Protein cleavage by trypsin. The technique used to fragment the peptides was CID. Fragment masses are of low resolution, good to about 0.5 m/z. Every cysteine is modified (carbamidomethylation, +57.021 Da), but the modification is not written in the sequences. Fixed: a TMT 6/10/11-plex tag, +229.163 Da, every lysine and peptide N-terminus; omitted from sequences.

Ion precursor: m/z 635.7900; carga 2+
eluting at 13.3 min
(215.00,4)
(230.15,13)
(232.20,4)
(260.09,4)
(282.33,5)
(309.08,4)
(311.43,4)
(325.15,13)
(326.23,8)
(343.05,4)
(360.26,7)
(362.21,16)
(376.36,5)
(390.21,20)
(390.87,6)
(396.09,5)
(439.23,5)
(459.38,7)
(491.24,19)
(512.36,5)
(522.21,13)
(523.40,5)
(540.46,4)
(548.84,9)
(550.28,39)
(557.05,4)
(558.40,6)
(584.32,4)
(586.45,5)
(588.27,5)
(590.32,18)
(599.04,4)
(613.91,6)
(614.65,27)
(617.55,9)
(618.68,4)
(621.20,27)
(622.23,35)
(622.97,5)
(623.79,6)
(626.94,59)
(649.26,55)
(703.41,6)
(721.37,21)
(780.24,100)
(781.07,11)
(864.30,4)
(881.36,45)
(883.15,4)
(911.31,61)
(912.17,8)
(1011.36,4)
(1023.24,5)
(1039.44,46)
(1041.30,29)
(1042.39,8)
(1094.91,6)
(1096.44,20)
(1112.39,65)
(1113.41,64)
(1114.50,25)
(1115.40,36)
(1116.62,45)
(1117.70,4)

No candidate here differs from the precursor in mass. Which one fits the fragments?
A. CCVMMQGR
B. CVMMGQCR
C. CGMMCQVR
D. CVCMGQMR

A, namely CCVMMQGR. Number of matched b and y ions: 14 for A, 4 for B, 3 for C and 8 for D.

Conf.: 0.99
Fragment matches: 215.00: y2-NH3 | 232.20: y2 | 360.26: y3 | 362.21: a1 | 390.21: b1 | 491.24: y4 | 522.21: a2 | 550.28: b2 | 621.20: a3 | 622.23: y5 | 626.94: p-H2O^2 | 649.26: b3 | 721.37: y6 | 780.24: b4 | 781.07: b4 M+1 | 864.30: y7-NH3 | 881.36: y7 | 911.31: b5 | 912.17: b5 M+1 | 1039.44: b6 | 1096.44: b7